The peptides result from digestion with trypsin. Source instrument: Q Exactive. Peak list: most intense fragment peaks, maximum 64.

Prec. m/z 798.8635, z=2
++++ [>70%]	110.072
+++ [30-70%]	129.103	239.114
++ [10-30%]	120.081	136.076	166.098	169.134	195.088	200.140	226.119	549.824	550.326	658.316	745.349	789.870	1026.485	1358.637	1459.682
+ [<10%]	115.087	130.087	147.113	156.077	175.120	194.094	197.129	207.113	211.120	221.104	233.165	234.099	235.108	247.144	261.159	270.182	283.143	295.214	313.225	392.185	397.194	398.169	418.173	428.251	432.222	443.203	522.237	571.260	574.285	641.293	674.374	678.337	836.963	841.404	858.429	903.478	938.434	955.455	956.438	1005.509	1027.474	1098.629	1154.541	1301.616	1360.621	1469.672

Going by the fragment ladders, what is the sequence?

The precursor has m/z 798.8635 and charge 2+, which gives a neutral mass of 1595.712 Da.

The y series goes from the C-terminus, and its starting value is water plus a proton (19.018):
y? 522.237: +503.219 = a gap that this step does not resolve
y? 678.337: +156.100 = R
y? 841.404: +163.067 = Y
y? 955.455: +114.051 = N
y? 1026.485: +71.030 = A
y? 1154.541: +128.056 = Q
y? 1301.616: +147.075 = F
y? 1358.637: +57.021 = G
y? 1459.682: +101.045 = T
From the end of the y ladder to the whole peptide (MH+): 137.04 = H

b ladder (N-terminus first), start = proton (1.007):
b2 239.114: +238.107 = a gap (could be H + T, in either order)
b4 443.203: +204.089 = a gap (could be F + G, in either order)
b5 571.260: +128.057 = Q

So far the sequence reads HTGFQANYR[503.219 Da], with masses in place of the unread parts.

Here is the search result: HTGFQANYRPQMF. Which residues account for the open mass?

503.219 = PQMF (calculated 503.220)
The whole peptide comes to 1595.730 Da, against 1595.712 measured.

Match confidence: 90%
Peak labels:
- Imm-H, 110.07
- Imm-F, 120.08
- Imm-Y, 136.08
- a2, 211.12
- b2-H2O, 221.10
- int(PQ), 226.12
- b2, 239.11
- b4, 443.20
- y4, 522.24
- b5, 571.26
- y5, 678.34
- p-H2O 2+, 789.87
- y6, 841.40
- y7-NH3, 938.43
- y7, 955.46
- y8, 1026.49
- y9, 1154.54
- y10, 1301.62
- y11, 1358.64
- y12, 1459.68